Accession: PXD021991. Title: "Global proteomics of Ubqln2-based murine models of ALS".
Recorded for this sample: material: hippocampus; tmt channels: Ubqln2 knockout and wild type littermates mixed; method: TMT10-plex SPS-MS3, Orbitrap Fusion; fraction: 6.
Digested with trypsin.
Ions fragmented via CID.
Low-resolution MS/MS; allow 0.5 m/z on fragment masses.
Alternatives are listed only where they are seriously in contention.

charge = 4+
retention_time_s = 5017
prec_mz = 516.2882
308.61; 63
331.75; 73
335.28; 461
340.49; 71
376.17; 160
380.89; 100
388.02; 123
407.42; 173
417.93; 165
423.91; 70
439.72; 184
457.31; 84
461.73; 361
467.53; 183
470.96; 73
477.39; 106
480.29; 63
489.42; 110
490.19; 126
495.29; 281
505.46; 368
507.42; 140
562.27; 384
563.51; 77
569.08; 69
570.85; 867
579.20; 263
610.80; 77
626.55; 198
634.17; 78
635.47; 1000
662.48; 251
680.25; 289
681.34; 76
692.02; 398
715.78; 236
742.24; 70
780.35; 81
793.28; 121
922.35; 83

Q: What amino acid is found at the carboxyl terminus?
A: Lysine, K.

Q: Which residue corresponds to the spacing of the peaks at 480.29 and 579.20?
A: A difference of 98.91 is observed; it matches valine (V), residue mass 99.07.

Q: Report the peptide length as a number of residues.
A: Number of residues: 13.

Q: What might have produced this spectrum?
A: [TMT6plex]-YSVTLELNEDHRK[TMT6plex] (prob. 99%)

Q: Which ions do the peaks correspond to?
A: 335.28 y3^2; 376.17 y1; 380.89 y7^3; 423.91 y8^3; 457.31 y5^2; 461.73 b6^2 or y9^3; 480.29 b2; 495.29 y10^3; 570.85 y7^2; 579.20 b3; 635.47 y8^2; 680.25 b4; 681.34 b4 M+1; 692.02 y9^2; 742.24 y10^2; 793.28 b5; 922.35 b6

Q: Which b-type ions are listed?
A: b2, b3, b4, b5 and b6.

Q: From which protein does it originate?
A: La-related protein 6 (Larp6, Q8BN59, Mus musculus), residues 154 to 166.

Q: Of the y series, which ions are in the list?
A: y1, y3, y5, y7, y8, y9 and y10.